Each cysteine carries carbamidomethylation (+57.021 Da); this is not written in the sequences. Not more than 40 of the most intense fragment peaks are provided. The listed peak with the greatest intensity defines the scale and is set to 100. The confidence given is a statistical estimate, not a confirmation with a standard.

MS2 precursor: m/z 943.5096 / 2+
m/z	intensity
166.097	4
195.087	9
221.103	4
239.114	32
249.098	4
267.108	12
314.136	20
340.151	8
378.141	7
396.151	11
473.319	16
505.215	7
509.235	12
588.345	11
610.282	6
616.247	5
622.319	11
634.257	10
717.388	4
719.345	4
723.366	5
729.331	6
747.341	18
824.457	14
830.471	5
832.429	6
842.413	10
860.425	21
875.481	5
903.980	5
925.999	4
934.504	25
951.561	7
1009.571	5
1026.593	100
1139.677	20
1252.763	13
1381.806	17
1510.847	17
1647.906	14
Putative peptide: HTHEELIPVLEDRLKG
Certainty: very high
Modified residues: none | Elemental formula: C83H136N24O26 | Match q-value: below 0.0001 | Source protein: Phospho-2-dehydro-3-deoxyheptonate aldolase (aroF, B6EGC3) | Organism: Aliivibrio salmonicida | Measured neutral mass: 1885.005 Da
Fragment annotation: 473.319 (y4) | 588.345 (y5) | 717.388 (y6) | 830.471 (y7) | 1026.593 (y9) | 1139.677 (y10) | 1252.763 (y11) | 1381.806 (y12) | 1510.847 (y13) | 1647.906 (y14) | 824.457 (y14^2) | 239.114 (b2) | 505.215 (b4) | 634.257 (b5) | 747.341 (b6) | 860.425 (b7) | 1009.571 (y9-NH3) | 221.103 (b2-H2O) | 616.247 (b5-H2O) | 729.331 (b6-H2O) | 842.413 (b7-H2O) | 719.345 (a6) | 832.429 (a7) | 934.504 (prec-H2O^2) | 249.098 (int(HE-H2O)) | 267.108 (int(HE)) | 378.141 (int(HEE-H2O)) | 396.151 (int(HEE)) | 509.235 (int(HEEL))

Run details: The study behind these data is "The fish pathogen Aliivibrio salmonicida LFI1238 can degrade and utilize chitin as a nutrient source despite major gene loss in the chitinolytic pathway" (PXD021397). Material from Aliivibrio salmonicida LFI1238 was analysed. Sample conditions: strain: LFI1238; medium: minimal medium with 1% beta-chitin as sole carbon source; time: mid-exponential phase. Cleaved with trypsin. Fragment spectra were generated by HCD and measured on Q Exactive.